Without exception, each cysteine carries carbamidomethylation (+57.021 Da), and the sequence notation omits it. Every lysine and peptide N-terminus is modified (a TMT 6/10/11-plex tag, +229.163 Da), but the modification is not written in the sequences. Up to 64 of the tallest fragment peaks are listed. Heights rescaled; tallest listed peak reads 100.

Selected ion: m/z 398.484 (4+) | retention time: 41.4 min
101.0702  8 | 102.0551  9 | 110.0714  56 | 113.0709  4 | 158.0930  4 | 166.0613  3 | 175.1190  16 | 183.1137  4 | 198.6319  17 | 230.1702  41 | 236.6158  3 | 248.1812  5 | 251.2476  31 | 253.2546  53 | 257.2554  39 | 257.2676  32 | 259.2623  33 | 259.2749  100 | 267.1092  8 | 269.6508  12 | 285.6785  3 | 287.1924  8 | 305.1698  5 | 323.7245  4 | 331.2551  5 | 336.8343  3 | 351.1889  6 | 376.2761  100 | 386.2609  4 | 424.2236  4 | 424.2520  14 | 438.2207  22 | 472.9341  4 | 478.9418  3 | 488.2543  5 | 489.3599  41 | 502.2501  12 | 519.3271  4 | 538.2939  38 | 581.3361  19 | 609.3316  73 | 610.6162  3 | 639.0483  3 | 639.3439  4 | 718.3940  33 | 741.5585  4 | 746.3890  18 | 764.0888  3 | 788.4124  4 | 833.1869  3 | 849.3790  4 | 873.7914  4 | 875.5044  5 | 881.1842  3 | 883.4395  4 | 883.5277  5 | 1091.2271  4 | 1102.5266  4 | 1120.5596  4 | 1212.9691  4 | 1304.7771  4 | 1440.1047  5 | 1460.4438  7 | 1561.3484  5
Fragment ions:
376.2761: y1
489.3599: y2
287.1924: b1
424.2520: b2
538.2939: b3
269.6508: b3²⁺
609.3316: b4
305.1698: b4²⁺
746.3890: b5
438.2207: b6²⁺
502.2501: b7²⁺
581.3361: a4
718.3940: a5
267.1092: int. HE
101.0702: imm(Q)
102.0551: imm(E)
110.0714: imm(H)
230.1702: intact tag
Peptide: GHNAHEQVIK (confidence 99%)
Mods: only the fixed ones; Molecular formula: C64[13C]8H117N19[15N]2O19; Intensity explained: 52%; Backbone bonds with an ion: 9 of 9; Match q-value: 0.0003; Protein match: phosphoribosylformylglycinamidine cyclo-ligase (MGAL_10B007973, A0A8B6GET9); Protein's organism: Mytilus galloprovincialis; Observed mass: 1589.907 Da; Order not shown by the fragments: none

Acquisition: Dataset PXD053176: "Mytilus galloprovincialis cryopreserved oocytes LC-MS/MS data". The sample was sourced from Mytilus galloprovincialis. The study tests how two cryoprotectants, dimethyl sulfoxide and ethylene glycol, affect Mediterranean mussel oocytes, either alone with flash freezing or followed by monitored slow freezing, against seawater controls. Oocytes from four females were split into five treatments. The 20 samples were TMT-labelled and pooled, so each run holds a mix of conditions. The protease used was trypsin. Which instrument? LTQ Orbitrap Elite.